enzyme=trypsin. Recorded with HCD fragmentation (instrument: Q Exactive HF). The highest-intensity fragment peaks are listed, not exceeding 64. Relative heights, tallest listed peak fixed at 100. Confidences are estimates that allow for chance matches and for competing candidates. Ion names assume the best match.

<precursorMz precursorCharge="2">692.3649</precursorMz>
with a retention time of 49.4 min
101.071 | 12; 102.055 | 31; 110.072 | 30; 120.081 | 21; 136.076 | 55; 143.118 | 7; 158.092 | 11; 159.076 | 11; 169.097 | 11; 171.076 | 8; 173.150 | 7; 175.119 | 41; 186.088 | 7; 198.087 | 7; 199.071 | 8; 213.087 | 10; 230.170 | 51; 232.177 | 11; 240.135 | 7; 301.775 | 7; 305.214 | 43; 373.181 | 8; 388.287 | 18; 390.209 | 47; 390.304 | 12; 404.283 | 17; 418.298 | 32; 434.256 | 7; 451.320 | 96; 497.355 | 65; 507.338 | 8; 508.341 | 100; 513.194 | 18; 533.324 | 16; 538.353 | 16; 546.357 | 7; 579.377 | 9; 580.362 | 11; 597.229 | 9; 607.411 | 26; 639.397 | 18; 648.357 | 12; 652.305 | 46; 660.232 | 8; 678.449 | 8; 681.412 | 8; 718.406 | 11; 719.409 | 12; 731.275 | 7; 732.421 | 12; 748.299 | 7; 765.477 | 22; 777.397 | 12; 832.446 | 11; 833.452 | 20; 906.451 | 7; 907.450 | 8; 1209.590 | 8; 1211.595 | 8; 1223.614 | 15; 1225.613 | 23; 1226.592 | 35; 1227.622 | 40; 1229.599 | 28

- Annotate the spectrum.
  175.12  y1+ +R
390.21  y3+ +NT
652.31  y5+ +FD
418.30  b1+ +(tmtpro)-L
546.36  b2+ +Q
732.42  b4+ +AD
158.09  y1-NH3+
373.18  y3-NH3+
390.30  a1+
101.07  immonium Q
120.08  immonium F
305.21  tag ion

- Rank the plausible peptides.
  (tmtpro)-LQADFDNTR
Posterior probability: 99%

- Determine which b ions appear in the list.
  b1, b2 and b4.

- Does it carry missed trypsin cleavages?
  It has none.

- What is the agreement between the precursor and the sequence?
  The mass error is +2.7 ppm, as the calculated m/z is 692.3630.